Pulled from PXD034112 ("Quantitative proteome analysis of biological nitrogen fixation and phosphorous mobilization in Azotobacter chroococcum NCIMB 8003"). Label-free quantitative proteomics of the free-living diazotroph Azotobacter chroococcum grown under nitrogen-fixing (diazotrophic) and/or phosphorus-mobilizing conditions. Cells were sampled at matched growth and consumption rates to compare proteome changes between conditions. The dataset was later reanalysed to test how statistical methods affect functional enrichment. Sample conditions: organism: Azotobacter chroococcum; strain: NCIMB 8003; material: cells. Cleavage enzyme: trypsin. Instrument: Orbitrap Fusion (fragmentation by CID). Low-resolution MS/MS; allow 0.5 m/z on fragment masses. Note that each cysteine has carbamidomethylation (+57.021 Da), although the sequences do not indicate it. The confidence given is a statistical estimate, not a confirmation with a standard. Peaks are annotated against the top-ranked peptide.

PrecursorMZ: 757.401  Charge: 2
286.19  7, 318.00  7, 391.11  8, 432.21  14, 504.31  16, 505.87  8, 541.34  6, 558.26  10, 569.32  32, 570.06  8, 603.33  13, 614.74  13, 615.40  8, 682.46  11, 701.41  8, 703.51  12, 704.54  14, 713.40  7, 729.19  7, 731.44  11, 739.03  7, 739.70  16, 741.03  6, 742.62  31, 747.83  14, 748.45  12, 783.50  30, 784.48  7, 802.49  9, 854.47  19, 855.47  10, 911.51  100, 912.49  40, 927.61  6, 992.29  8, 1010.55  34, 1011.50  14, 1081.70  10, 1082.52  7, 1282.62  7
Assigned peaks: y4 = 432.21, y5 +H = 569.32, y6 +L = 682.46, y7 +T = 783.50, y8 +A = 854.47, y9 +G = 911.51, y10 +V = 1010.55, y10 2+ = 505.87, y11 +A = 1081.70, y11 2+ = 541.34, y12 2+ +F = 614.74, b3 +LGD = 286.19, b5 +FA = 504.31, b6 +V = 603.33, b8 +GA = 731.44, b13 = 1282.62, b8-H2O = 713.40, b10-H2O = 927.61, precursor-H2O 2+ = 748.45, y7 isotope = 784.48, y8 isotope = 855.47, y9 isotope = 912.49, y10 isotope = 1011.50
Best hit: LGDFAVGATLHAEGR, very high, 99%
PTMs: none | Calculated mass: 1512.7685 Da | Intensity explained: 70% | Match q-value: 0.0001